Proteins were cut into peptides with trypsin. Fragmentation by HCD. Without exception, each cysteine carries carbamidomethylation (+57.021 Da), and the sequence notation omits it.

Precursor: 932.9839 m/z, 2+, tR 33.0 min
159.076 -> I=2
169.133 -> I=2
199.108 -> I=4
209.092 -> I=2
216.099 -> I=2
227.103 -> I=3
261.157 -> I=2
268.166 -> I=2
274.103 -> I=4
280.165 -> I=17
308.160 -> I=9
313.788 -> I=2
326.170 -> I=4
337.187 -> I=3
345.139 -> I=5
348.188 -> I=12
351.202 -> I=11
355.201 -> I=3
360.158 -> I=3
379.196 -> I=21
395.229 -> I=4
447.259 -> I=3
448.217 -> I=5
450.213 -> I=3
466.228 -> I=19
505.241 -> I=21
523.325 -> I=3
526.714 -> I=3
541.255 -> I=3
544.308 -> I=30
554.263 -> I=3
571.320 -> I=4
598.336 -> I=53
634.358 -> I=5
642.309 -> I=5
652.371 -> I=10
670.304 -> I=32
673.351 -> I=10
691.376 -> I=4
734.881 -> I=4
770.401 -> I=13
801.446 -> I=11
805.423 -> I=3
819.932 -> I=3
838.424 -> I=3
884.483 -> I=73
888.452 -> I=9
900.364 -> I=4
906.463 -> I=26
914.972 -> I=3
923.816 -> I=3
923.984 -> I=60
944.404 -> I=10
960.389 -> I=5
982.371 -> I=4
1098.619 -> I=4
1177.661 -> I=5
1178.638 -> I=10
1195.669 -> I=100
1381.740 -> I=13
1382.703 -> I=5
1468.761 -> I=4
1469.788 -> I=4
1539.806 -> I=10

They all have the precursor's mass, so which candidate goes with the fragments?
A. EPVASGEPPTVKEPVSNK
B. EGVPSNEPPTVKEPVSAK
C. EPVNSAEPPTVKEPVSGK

Answer: A
Count the b and y ions that match: 20 for A, 0 for B and 6 for C.

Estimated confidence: high, 99%
Peaks accounted for: 159.08 -> internal-AS | 199.11 -> a2 | 209.09 -> b2-H2O | 216.10 -> internal-ASG | 227.10 -> b2 | 261.16 -> y2 | 268.17 -> internal-PVA | 274.10 -> internal-SGE | 308.16 -> b3-H2O | 326.17 -> b3 | 345.14 -> internal-ASGE | 348.19 -> y3 | 379.20 -> b4-H2O | 395.23 -> internal-PPTV | 447.26 -> y4 | 466.23 -> b5-H2O | 523.33 -> internal-PPTVK | 541.26 -> b6 | 544.31 -> y5 | 598.34 -> y11 2+ | 642.31 -> a7 | 670.30 -> b7 | 673.35 -> y6 | 691.38 -> y13 2+ | 734.88 -> y14 2+ | 770.40 -> y15 2+ | 801.45 -> y7 | 819.93 -> y16 2+ | 923.98 -> precursor-H2O 2+ | 1098.62 -> y10 | 1177.66 -> y11-H2O | 1178.64 -> y11-NH3 | 1195.67 -> y11 | 1381.74 -> y13 | 1468.76 -> y14 | 1539.81 -> y15